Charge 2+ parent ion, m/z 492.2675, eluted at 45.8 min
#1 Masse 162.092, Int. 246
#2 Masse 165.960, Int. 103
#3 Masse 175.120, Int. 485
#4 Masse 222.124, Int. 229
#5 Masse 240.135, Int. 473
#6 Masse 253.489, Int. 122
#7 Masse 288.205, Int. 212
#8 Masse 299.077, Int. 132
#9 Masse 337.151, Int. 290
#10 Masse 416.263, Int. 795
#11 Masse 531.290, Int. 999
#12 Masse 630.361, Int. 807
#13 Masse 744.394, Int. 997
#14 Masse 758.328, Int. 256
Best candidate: [Gln->pyro-Glu]-QKNVDQLR
Match confidence: 99%
Alternative assignments: none
Modifications: cyclisation to pyroglutamate on the N-terminus; Formula: C41H70N14O14; Share of listed intensity explained: 70%; Cleavages seen: 6 of 7
Peak identities: 175.120 -> y1; 288.205 -> y2; 416.263 -> y3; 531.290 -> y4; 630.361 -> y5; 240.135 -> b2; 222.124 -> b2-H2O; 337.151 -> b3-NH3

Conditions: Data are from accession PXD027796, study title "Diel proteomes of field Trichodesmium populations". Sample details: organism: Trichodesmium; material: colonies of mixed morphology; setting: open ocean surface, subtropical Atlantic; extract: SDS protein extract, tryptic digest. enzyme=trypsin. Acquisition instrument: Q Exactive HF.